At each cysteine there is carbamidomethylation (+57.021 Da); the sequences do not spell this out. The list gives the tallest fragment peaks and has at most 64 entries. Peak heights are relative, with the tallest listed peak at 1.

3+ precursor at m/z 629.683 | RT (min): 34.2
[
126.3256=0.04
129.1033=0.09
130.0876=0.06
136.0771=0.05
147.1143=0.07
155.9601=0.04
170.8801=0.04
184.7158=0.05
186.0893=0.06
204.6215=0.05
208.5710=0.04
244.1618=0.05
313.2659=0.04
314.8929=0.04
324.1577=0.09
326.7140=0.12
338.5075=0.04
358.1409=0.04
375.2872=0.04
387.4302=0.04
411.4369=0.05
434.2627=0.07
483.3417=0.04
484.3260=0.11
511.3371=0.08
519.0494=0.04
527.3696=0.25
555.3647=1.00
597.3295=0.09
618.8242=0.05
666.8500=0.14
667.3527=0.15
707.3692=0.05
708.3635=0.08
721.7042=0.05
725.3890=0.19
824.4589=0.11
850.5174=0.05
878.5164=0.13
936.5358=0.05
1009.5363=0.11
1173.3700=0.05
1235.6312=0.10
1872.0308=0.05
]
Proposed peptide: RIITAPPEGQVQYTSVK (secure, 99%)
Chemical formula: C84H139N23O26
Monoisotopic mass: 1886.0262 Da
Explained intensity: 76%
Cleavages seen: 9 of 16
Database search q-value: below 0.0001
Protein: Trafficking protein particle complex subunit 8 (LOC113496471, A0A7E5VT83)
Protein positions: 1083-1099
Taxon: Trichoplusia ni
Neutral mass: 1886.027 Da
Residues the ladder does not order: R1-T4, P7-E8, G9-Q10, T14-V16
Labelled peaks:
ion	m/z
y1-18	129.1033
y1-17	130.0876
Imm-Y	136.0771
y1	147.1143
int. GQ	186.0893
int. PPE	324.1577
b6^2	326.7140
y4	434.2627
b4	484.3260
a5	527.3696
b5	555.3647
y5	597.3295
y12^2	666.8500
y12^2 iso1	667.3527
y6-18	707.3692
y6-17	708.3635
y6	725.3890
y7	824.4589
a8	850.5174
b8	878.5164
y9	1009.5363
y11	1235.6312

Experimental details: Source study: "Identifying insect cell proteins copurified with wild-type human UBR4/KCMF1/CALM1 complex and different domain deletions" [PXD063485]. The sample under study is from Trichoplusia ni. Conditions of this sample: strain: High Five cells; material: purified recombinant human UBR4/KCMF1/CALM1 complex with copurified insect proteins; extract: HisTrap affinity and size-exclusion purification. Digestion enzyme: trypsin. The peptide ions were fragmented by HCD; the mass spectrometer was Orbitrap Exploris 480.